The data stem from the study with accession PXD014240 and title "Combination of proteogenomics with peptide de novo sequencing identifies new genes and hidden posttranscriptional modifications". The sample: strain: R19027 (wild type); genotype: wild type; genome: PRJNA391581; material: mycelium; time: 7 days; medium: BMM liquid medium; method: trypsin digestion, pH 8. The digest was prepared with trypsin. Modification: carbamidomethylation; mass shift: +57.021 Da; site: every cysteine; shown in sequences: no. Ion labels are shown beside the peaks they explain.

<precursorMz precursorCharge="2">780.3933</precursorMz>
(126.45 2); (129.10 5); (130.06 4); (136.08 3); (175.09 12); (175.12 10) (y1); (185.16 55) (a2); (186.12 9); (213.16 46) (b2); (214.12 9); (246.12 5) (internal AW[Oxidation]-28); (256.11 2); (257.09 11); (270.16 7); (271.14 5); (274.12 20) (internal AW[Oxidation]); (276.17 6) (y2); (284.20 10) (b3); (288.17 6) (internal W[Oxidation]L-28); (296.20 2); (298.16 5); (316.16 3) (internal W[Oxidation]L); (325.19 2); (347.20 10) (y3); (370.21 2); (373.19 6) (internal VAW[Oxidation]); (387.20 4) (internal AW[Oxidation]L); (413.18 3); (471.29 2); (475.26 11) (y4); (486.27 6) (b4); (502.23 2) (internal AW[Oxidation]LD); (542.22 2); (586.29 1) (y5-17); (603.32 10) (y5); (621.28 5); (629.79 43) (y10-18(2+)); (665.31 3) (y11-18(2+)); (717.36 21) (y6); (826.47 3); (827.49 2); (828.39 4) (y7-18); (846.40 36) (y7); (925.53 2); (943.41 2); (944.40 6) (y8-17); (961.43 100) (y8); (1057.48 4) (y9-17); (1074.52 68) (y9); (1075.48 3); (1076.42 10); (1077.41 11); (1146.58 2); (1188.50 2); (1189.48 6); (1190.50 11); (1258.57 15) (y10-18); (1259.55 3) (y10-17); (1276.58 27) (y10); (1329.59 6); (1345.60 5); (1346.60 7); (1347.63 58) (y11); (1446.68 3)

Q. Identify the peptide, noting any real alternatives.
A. IVAW[Oxidation]LDENQQATR
Confidence: very likely

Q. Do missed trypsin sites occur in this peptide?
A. It has none.

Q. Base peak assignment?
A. m/z 961.43, ion y8, the last 8 residues (DENQQATR), charge 1+.

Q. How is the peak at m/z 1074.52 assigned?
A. The annotation at m/z 1074.52 is y9, which stands for the last 9 residues (LDENQQATR), charge 1+.

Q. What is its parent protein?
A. Heat shock protein 70 (SMACR_08900, A0A8S8ZGZ7), residues 576 to 588.